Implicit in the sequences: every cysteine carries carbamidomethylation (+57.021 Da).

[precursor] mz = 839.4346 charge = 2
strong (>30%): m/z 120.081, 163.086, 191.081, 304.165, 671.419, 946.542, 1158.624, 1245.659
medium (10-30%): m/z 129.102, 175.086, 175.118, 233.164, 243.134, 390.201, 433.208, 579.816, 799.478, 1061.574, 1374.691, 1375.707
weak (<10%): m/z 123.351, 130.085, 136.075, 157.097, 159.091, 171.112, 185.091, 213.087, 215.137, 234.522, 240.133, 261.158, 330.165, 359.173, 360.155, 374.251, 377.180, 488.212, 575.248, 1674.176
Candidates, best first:
* [+43.0058]-FLESPDFQPSIAKR	99%
Chemical formula: C76H116N20O23
Calculated mass: 1676.8522 Da
Share of listed intensity explained: 81%
Bonds covered: 10 of 13
From protein: Serine/threonine-protein phosphatase 2A 56 kDa regulatory subunit alpha isoform (PPP2R5A, Q15172)
Observed mass: 1676.855 Da
Residues whose order the peaks leave open: P9-I11, A12-K13
Peak identities:
  191.081 b1
  1158.624 y10
  671.419 y6
  304.165 b2
  1245.659 y11
  120.081 imm F
  163.086 a1
  946.542 y8
  579.816 y10++
  243.134 int. LE
  175.118 y1
  433.208 b3
  799.478 y7
  1374.691 y12
  1061.574 y9
  213.087 int. PD
  157.097 int. SP-CO
  330.165 int. LES
  488.212 int. PDFQ
  215.137 int. LE-CO
  360.155 int. PDF
  374.251 y3
  185.091 int. SP

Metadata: Material from Homo sapiens was analysed. Sample conditions: material: lung tissue; clinical group: lung squamous cell carcinoma tumor; method: label-free LC-MS/MS, Q Exactive, basic reversed-phase fractionation; fraction: bRPLC fraction 01. Protein digestion was performed with trypsin. Precursors were fragmented using HCD.